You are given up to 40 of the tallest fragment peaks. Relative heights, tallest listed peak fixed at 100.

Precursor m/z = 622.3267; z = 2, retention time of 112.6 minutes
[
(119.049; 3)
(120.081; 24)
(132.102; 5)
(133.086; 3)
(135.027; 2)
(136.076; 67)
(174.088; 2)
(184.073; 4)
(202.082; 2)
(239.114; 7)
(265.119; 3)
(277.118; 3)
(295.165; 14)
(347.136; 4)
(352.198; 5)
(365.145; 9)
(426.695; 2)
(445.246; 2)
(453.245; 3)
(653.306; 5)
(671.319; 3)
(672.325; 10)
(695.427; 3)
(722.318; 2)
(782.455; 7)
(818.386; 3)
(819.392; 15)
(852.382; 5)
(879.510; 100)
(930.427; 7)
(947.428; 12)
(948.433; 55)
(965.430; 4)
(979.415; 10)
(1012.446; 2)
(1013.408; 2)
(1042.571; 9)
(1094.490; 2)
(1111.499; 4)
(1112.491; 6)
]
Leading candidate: NSYPSLFIFR
Probability: 0.90
Calculated mass: 1242.6397 Da
Bond coverage: 4 of 9
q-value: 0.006
Protein match: DnaJ homolog subfamily C member 10 (DNAJC10, Q8IXB1)
Species: Homo sapiens
Neutral mass: 1242.639 Da
Order taken from the database: N1-S2, L6-R10
Annotation: 120.081 immonium F, 136.076 immonium Y, 174.088 a2, 184.073 b2-H2O, 202.082 b2, 347.136 b3-H2O, 365.145 b3, 445.246 int PSLF, 695.427 y5, 782.455 y6, 879.510 y7, 1042.571 y8
Likely interfering peptide: THLTSMFEYL [z=2] - 132.102 y1, 239.114 b2, 295.165 y2, 352.198 b3, 453.245 b4, 671.319 b6, 818.386 b7, 947.428 b8

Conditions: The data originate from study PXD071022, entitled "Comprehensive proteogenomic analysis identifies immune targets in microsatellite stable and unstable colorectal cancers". Species: Homo sapiens. Recorded for this sample: material: primary tumor tissue (colon); clinical group: colorectal adenocarcinoma; extract: HLA class I peptides (W6/32 immunoprecipitation). Peptides analyzed as is, no protease digest. Acquisition was done on Orbitrap Ascend.